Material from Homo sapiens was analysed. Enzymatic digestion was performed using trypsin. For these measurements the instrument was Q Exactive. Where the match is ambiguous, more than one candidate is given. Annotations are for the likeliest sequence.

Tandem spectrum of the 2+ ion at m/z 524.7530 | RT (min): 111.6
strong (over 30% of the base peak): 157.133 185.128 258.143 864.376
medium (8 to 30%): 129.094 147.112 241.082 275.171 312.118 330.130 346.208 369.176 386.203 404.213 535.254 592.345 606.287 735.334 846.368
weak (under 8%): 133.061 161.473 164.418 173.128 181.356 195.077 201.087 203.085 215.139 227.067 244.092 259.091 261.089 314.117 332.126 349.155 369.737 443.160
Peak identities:
- y1, 147.112
- a2, 157.133
- b2, 185.128
- int. EA, 201.087
- int. AM, 203.085
- int. EE-H2O, 241.082
- y2-NH3, 258.143
- int. EE, 259.091
- int. ME, 261.089
- y2, 275.171
- int. EEA-H2O, 312.118
- int. EAM-H2O, 314.117
- int. EEA, 330.130
- int. EAM, 332.126
- y3-H2O, 386.203
- y3, 404.213
- y4, 535.254
- y5, 606.287
- y6, 735.334
- y7-H2O, 846.368
- y7, 864.376
Best match: ALEEAMEQK - 99%
Molecular formula: C43H73N11O17S
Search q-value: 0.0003
Protein match: Myosin-9 (MYH9, P35579)
Location: 1484-1492